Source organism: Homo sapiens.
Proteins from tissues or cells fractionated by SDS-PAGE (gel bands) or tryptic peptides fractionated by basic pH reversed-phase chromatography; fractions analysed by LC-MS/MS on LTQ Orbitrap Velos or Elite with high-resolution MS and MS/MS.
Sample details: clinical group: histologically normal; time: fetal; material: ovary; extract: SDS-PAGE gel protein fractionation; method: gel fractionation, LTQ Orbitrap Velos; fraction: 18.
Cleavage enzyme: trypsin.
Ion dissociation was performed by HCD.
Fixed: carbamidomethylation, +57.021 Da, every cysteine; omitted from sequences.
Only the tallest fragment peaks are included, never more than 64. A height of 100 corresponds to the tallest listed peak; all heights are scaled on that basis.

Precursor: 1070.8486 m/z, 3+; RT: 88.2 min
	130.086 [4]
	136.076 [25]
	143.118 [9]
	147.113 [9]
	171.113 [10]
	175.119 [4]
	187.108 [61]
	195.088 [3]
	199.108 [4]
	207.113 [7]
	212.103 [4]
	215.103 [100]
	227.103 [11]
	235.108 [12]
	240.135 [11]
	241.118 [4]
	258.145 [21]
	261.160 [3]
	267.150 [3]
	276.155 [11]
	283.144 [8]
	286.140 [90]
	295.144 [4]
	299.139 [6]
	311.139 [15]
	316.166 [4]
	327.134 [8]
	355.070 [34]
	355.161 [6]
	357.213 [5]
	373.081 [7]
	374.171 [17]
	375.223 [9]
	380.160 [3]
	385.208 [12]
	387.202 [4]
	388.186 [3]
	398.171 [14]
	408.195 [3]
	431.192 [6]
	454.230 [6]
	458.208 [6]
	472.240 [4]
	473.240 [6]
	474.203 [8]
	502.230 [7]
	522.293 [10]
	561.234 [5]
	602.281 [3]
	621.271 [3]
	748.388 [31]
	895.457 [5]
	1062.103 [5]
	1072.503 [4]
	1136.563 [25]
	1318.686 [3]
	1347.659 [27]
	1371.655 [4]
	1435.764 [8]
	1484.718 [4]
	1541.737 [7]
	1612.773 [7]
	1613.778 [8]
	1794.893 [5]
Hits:
1. DVAVSFYYFFLM[Oxidation]VAGHPNPGSFPEFVEK 0.99
Modified residues: oxidation on M12; Mass error: +1.0 ppm; Intensity explained: 85%
Marked peaks: 147.113 = y1+; 276.155 = y2+; 375.223 = y3+; 522.293 = y4+; 748.388 = y6+; 895.457 = y7+; 1136.563 = y10+; 1347.659 = y12+; 1484.718 = y13+; 1541.737 = y14+; 1612.773 = y15+; 215.103 = b2+; 286.140 = b3+; 385.208 = b4+; 472.240 = b5+; 130.086 = y1-NH3+; 357.213 = y3-H2O+; 1794.893 = y17-CH4SO+; 454.230 = b5-H2O+; 187.108 = a2+; 258.145 = a3+; 143.118 = int VA-CO; 171.113 = int VA; 195.088 = int GH; 199.108 = int PE-CO; 207.113 = int SF-CO; 212.103 = int PN; 227.103 = int PE; 235.108 = int SF; 261.160 = int FL; 267.150 = int FF-CO; 283.144 = int FY-CO; 295.144 = int FF; 299.139 = int YY-CO; 311.139 = int FY; 327.134 = int YY; 374.171 = int FPE; 380.160 = int SFY-H2O; 398.171 = int SFY; 408.195 = int FLM[Oxidation]; 458.208 = int YFF; 473.240 = int PEFV; 474.203 = int FYY; 561.234 = int SFYY; 602.281 = int PEFVE; 621.271 = int FYYF; 136.076 = immonium Y; 1613.778 = y15+ 13C